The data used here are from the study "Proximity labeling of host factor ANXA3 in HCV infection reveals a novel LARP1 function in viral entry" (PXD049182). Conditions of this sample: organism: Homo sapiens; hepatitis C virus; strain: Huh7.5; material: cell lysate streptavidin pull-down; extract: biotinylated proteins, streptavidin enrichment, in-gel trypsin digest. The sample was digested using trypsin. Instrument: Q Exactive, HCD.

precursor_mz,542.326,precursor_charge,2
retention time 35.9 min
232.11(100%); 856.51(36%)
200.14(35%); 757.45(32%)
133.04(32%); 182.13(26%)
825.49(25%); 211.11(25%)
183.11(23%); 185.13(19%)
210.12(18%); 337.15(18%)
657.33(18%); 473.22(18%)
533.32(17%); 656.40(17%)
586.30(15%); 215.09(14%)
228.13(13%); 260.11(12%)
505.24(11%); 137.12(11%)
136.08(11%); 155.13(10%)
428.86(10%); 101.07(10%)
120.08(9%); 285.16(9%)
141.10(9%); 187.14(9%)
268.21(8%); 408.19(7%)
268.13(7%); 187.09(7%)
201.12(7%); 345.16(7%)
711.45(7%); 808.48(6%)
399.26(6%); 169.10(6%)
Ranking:
* QVVTGTVLTR(+10.01) 0.99
Modifications: a heavy SILAC label on R10
Calculated monoisotopic mass: 1082.6323 Da
Bond coverage: 5 of 9
Protein: Protein ELYS (AHCTF1, Q8WYP5)
Protein positions: 1042-1051
Neutral mass: 1082.637 Da
Residues whose order the peaks leave open: Q1-V2, G5-V7, L8-T9
Peak identities:
232.11(100%) "n/a"; 856.51(36%) "y8"
200.14(35%) "a2"; 757.45(32%) "y7"
133.04(32%) "n/a"; 182.13(26%) "n/a"
825.49(25%) "n/a"; 211.11(25%) "b2-NH3"
183.11(23%) "n/a"; 185.13(19%) "y1"
210.12(18%) "b2-H2O"; 337.15(18%) "n/a"
657.33(18%) "n/a"; 473.22(18%) "n/a"
533.32(17%) "precursor-H2O^2"; 656.40(17%) "y6"
586.30(15%) "n/a"; 215.09(14%) "n/a"
228.13(13%) "b2"; 260.11(12%) "n/a"
505.24(11%) "n/a"; 137.12(11%) "n/a"
136.08(11%) "n/a"; 155.13(10%) "n/a"
428.86(10%) "n/a"; 101.07(10%) "a1"
120.08(9%) "n/a"; 285.16(9%) "n/a"
141.10(9%) "n/a"; 187.14(9%) "n/a"
268.21(8%) "n/a"; 408.19(7%) "n/a"
268.13(7%) "n/a"; 187.09(7%) "n/a"
201.12(7%) "n/a"; 345.16(7%) "n/a"
711.45(7%) "n/a"; 808.48(6%) "n/a"
399.26(6%) "y3"; 169.10(6%) "n/a"